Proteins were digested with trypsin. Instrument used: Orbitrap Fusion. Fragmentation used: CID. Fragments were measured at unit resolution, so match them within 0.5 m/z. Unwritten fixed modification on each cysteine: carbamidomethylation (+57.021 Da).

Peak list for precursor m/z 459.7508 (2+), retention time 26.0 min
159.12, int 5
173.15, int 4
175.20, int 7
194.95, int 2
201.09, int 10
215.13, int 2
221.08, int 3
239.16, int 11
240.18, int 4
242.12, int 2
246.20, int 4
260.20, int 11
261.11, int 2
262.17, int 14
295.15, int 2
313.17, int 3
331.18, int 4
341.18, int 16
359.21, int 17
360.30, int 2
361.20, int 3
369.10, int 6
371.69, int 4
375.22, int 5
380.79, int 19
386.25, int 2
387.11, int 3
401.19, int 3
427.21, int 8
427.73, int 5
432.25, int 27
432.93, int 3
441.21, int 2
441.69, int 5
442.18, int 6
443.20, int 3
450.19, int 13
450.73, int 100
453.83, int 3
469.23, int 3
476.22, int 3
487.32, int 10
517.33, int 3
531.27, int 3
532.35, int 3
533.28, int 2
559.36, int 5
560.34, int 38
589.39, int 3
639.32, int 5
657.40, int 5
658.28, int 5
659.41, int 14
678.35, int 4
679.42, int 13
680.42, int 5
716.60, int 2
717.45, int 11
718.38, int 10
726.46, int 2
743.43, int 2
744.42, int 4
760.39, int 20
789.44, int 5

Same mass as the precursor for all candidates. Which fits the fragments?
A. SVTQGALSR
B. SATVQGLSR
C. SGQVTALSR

The answer is SATVQGLSR, option B. b and y ions matched in the spectrum: 5 for A, 14 for B and 5 for C.

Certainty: 0.99
Labelled peaks: 159.12 [b2]; 175.20 [y1]; 242.12 [b3-H2O]; 260.20 [b3]; 262.17 [y2]; 331.18 [a4]; 341.18 [b4-H2O]; 359.21 [b4]; 360.30 [b4 isotope]; 375.22 [y3]; 380.79 [y7²⁺]; 432.25 [y4]; 450.73 [prec-H2O²⁺]; 469.23 [b5-H2O]; 487.32 [b5]; 560.34 [y5]; 639.32 [b7-H2O]; 657.40 [b7]; 659.41 [y6]; 726.46 [b8-H2O]; 743.43 [y7-NH3]; 744.42 [b8]; 760.39 [y7]